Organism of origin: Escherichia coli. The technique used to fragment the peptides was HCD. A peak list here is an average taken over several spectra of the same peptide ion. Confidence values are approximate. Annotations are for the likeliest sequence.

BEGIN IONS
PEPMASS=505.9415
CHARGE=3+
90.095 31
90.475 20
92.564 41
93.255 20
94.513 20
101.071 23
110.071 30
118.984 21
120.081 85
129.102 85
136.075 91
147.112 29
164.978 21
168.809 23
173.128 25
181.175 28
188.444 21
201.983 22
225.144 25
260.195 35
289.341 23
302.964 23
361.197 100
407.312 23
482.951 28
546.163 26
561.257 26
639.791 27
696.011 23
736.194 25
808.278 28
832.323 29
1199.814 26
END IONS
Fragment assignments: 147.112 y1 +K | 260.195 y2 +L | 361.197 b3 +RFG | 561.257 b5 +PC | 129.102 y1-H2O | 101.071 immonium Q | 120.081 immonium F
Peptide matches:
- RFGPCTQLQPQLK	strong
Mods: none | Theoretical neutral mass: 1514.8028 Da | Intensity explained: 35% | Bonds covered: 4 of 12 | Stretches of unproven order: R1-G3, P4-C5, T6-Q11